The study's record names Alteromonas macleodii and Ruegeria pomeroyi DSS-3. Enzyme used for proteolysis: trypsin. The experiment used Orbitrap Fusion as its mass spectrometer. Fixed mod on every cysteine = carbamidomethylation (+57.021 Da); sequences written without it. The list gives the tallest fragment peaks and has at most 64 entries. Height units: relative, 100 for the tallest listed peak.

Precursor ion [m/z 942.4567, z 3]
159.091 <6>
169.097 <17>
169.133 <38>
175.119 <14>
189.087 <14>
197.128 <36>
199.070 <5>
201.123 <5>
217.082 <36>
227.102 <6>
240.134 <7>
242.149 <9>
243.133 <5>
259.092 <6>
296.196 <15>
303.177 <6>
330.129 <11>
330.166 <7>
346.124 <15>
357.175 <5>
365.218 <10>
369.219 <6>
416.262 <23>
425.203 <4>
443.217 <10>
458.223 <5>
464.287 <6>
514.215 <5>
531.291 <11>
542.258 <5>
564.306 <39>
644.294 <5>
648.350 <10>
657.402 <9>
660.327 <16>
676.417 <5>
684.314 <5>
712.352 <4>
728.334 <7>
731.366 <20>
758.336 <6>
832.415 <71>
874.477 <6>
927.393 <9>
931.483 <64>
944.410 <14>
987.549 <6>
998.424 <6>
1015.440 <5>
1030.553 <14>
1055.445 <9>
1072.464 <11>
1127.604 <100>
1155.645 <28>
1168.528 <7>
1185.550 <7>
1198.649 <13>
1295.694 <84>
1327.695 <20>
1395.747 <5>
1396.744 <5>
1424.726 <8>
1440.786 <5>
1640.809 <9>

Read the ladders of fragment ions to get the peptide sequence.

Converting the precursor at m/z 942.4567 (3+) to neutral mass gives 2824.348 Da.

y ions, from the C-terminus, starting at water plus a proton (19.018):
y1 175.119: +156.101 = R
y2 303.177: +128.058 = Q
y3 416.262: +113.085 = L/I
y4 531.291: +115.029 = D
y5 660.327: +129.036 = E
y6 731.366: +71.039 = A
y7 832.415: +101.049 = T
y8 931.483: +99.068 = V
y9 1030.553: +99.070 = V
y10 1127.604: +97.051 = P
y11 1198.649: +71.045 = A
y12 1295.694: +97.045 = P
y13 1424.726: +129.032 = E
y15 1640.809: +216.083 = tentatively D + T, or E + S, order unknown
Beyond the last y ion, up to the whole peptide (MH+): 1184.55 = unidentified residues

b ladder, starting at 1.007 for a proton, read from the N-terminus:
b2 217.082: +216.075 = tentatively D + T, or E + S, order unknown
b3 330.166: +113.084 = L/I
b4 458.223: +128.057 = Q
b? 644.294: +186.071 = tentatively W, or A + D, or E + G, order unknown
b? 758.336: +114.042 = N
b? 944.410: +186.074 = W
b? 1015.440: +71.030 = A
b? 1072.464: +57.024 = G
b? 1185.550: +113.086 = L/I

The steps fix <gap 216.075>LQ<gap 186.071>NWAGL<gap 216.083>EPAPVVTAEDLQR, where a mass stands for residues that they leave open. L = Leu or Ile.

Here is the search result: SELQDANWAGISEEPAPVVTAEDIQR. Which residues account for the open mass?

Gap 216.075 -> SE (216.075)
Gap 186.071 -> DA (186.064)
Gap 216.083 -> SE (216.075)
Its calculated mass is 2824.352 Da, and the precursor gives 2824.348.

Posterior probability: 99%
Fragment ions: 175.12 [y1 +R] | 303.18 [y2 +Q] | 416.26 [y3 +I] | 531.29 [y4 +D] | 660.33 [y5 +E] | 731.37 [y6 +A] | 832.42 [y7 +T] | 931.48 [y8 +V] | 1030.55 [y9 +V] | 1127.60 [y10 +P] | 564.31 [y10^2+] | 1198.65 [y11 +A] | 1295.69 [y12 +P] | 648.35 [y12^2+] | 1424.73 [y13 +E] | 1640.81 [y15 +SE] | 217.08 [b2 +SE] | 330.17 [b3 +L] | 458.22 [b4 +Q] | 644.29 [b6 +DA] | 758.34 [b7 +N] | 944.41 [b8 +W] | 1015.44 [b9 +A] | 1072.46 [b10 +G] | 1185.55 [b11 +I] | 199.07 [b2-H2O] | 927.39 [b8-NH3] | 998.42 [b9-NH3] | 1055.45 [b10-NH3] | 1168.53 [b11-NH3] | 189.09 [a2] | 169.10 [PA internal] | 169.13 [PV-CO internal] | 197.13 [PV internal] | 201.12 [IS internal] | 227.10 [EP internal] | 242.15 [LQ internal] | 243.13 [EL internal] | 259.09 [EE internal] | 296.20 [PVV internal] | 346.12 [SEE internal] | 357.18 [LQD internal] | 365.22 [PAPV internal] | 464.29 [PAPVV internal] | 159.09 [W immonium]